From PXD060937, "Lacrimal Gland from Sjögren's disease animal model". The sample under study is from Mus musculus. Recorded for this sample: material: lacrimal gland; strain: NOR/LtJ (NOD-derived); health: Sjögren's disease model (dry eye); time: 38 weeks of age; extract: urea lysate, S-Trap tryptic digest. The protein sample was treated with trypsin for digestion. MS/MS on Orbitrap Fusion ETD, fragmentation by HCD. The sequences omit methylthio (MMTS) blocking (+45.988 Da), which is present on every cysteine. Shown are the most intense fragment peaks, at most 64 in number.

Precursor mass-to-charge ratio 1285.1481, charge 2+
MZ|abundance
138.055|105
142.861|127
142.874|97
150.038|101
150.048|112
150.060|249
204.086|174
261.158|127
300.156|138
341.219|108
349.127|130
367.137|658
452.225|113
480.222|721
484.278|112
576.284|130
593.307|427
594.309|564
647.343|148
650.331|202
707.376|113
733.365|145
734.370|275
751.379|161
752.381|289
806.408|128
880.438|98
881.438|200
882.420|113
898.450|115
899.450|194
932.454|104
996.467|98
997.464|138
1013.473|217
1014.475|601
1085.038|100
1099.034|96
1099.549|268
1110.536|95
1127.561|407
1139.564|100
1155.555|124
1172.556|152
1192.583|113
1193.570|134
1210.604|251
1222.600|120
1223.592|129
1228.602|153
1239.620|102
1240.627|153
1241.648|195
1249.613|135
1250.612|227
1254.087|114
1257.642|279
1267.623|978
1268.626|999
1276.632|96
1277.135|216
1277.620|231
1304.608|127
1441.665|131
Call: GIELAYLQQLHSQHEDWFINK - strong
Modifications: none | From protein: Deoxyguanosine kinase, mitochondrial (Dguok, Q9QX60) | Location: 213-233 | Neutral mass: 2568.282 Da | Order not shown by the fragments: G1-E3, L4-A5, L7-D16, W17-I19, N20-K21
Labelled peaks: 261.158: y2 +NK; 707.376: y5 +WFI; 300.156: b3 +GIE; 484.278: b5 +LA; 647.343: b6 +Y; 1276.632: p-NH3^2; 1277.135: p-NH3^2 13C